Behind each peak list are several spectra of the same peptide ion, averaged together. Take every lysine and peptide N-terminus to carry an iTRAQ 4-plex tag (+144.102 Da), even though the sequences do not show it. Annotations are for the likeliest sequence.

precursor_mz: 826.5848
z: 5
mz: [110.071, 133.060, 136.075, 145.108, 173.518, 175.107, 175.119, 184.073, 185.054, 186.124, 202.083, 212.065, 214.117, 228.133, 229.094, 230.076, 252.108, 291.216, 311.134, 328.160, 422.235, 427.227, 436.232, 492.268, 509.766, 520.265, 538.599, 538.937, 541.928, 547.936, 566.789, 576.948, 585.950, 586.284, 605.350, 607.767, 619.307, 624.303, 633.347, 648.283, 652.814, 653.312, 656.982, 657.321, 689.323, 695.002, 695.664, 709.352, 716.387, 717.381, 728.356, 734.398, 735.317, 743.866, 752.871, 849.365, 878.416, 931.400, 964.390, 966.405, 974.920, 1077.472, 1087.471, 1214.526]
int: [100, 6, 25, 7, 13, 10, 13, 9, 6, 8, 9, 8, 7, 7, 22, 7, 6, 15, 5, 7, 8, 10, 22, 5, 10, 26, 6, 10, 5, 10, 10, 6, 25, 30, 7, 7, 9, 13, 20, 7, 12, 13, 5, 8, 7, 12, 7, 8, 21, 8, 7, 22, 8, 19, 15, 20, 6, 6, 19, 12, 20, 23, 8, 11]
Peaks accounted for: 175.12 y1 +R, 648.28 y5, 735.32 y6 +S, 849.37 y7 +N, 964.39 y8 +D, 1077.47 y9 +L, 1214.53 y10 +H, 607.77 y10^2+, 931.40 y16^2+, 974.92 y17^2+ +S, 520.27 b3 +FNN, 633.35 b4 +I, 734.40 b5 +T, 436.23 b6^2+ +H, 509.77 b7^2+ +F, 566.79 b8^2+ +N, 966.41 y17-NH3^2+, 716.39 b5-H2O, 427.23 b6-H2O^2+, 743.87 b12-NH3^2+, 492.27 a3, 605.35 a4, 184.07 internal SN-H2O, 186.12 internal NV-CO, 202.08 internal SN, 214.12 internal NV, 228.13 internal NI, 229.09 internal NN, 230.08 internal DN, 252.11 internal HN, 328.16 internal NVN, 110.07 imm(H), 145.11 intact tag, 717.38 b5-H2O isotope
Peptide matches: {"FNNITHFNNGISHNVNNVSNFSNNAHLDNSNNMNR": "90%"}
Chemical formula: C169[13C]3H258N59[15N]O58S; Backbone bonds with an ion: 15 of 34

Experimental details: Sampled organism(s): Plasmodium falciparum. Fragmentation | HCD.